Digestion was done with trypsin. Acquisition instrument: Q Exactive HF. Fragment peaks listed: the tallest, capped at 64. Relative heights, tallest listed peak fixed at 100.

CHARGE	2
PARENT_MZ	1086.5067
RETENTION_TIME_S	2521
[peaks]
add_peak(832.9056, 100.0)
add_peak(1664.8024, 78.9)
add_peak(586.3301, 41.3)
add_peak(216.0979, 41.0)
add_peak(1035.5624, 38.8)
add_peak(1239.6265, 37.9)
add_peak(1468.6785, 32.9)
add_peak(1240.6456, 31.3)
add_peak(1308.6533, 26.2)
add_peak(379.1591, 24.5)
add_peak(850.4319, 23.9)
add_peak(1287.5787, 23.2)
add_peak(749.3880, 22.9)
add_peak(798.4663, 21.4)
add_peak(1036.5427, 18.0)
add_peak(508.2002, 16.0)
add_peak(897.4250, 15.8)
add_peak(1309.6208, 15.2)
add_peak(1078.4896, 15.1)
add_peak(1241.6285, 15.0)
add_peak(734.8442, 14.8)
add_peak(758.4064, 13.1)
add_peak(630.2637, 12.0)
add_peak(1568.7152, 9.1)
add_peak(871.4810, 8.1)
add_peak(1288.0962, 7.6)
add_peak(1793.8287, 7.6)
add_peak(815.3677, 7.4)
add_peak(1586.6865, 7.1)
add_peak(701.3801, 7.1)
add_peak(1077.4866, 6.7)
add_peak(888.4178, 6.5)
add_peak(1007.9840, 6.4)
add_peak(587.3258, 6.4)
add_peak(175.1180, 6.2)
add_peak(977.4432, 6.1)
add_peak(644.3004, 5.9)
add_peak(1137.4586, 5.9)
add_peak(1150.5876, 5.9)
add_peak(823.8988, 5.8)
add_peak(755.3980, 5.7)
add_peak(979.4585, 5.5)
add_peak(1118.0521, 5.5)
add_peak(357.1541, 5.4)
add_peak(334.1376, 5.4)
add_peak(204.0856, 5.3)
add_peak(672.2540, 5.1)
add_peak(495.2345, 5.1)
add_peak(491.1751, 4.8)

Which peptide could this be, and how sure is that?
TNYEPVC(cam)GTDGKTYPNLSR
ID confidence: very strong, 99%

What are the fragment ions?
175.1180 (y1); 216.0979 (b2); 379.1591 (b3); 491.1751 (b4-NH3); 508.2002 (b4); 586.3301 (y5); 734.8442 (y13(2+)); 749.3880 (y6); 823.8988 (y15-H2O(2+)); 832.9056 (y15(2+)); 850.4319 (y7); 888.4178 (y16-H2O(2+)); 897.4250 (y16(2+)); 1035.5624 (y9); 1077.4866 (prec-H2O(2+)); 1137.4586 (b10); 1150.5876 (y10); 1308.6533 (y12); 1468.6785 (y13); 1586.6865 (b14); 1664.8024 (y15); 1793.8287 (y16)

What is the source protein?
Kazal-like domain-containing protein (A0A7M7QMC3), residues 949 to 967; the same sequence is also encoded elsewhere (other genes: 2).

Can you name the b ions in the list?
b2, b3, b4, b10 and b14.